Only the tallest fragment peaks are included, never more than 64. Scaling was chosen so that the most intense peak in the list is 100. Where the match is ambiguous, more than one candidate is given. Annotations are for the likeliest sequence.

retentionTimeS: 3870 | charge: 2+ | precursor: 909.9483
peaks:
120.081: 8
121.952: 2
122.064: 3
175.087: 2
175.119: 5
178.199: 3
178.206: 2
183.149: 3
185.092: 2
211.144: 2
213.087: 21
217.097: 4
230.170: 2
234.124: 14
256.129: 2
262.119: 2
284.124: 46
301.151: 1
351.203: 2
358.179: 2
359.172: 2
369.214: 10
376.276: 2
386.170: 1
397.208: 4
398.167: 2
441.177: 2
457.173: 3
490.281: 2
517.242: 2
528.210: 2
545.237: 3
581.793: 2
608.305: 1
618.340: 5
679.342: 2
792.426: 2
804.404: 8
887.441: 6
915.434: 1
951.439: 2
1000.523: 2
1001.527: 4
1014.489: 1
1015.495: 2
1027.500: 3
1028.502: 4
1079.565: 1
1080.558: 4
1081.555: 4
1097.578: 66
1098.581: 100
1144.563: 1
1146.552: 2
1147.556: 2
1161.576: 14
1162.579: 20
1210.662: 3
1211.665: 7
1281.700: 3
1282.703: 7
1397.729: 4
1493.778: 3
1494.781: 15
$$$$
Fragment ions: 175.12: y1 | 490.28: y4 | 618.34: y5 | 804.40: y7 | 951.44: y8 | 1161.58: y10 | 262.12: b2 | 359.17: b3 | 545.24: b5 | 1015.50: b9 | 887.44: y8-CH4SO | 1000.52: y9-CH4SO | 1097.58: y10-CH4SO | 1210.66: y11-CH4SO | 1281.70: y12-CH4SO | 1493.78: y14-CH4SO | 457.17: b4-NH3 | 528.21: b5-NH3 | 234.12: a2 | 517.24: a5 | 120.08: immonium F
Assignment: NFPDAIPLM(ox)GEQALMR - 95%
Modified residues: oxidation on M9
Bonds covered: 9 of 15
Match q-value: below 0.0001
Protein: Kynurenine 3-monooxygenase (Kmo, Q91WN4)
Location: 260-275
Organism: Mus musculus
Residues the ladder does not order: N1-F2, D4-A5, P7-L8, G10-E11, A13-M15

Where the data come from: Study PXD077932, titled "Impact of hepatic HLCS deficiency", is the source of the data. Species of origin: Mus musculus. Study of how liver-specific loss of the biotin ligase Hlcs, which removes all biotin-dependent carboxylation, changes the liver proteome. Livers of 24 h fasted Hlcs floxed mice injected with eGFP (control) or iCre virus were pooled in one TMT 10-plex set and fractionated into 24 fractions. Recorded for this sample: run type: fraction series; material: liver; genotype: Hlcs floxed; time: 24 h fasted; tmt mix: eGFP-injected control and iCre-injected Hlcs liver knockout; fraction: 21. The enzyme used for digestion was trypsin. Fragmentation was carried out by HCD, with Orbitrap Fusion Lumos as the instrument.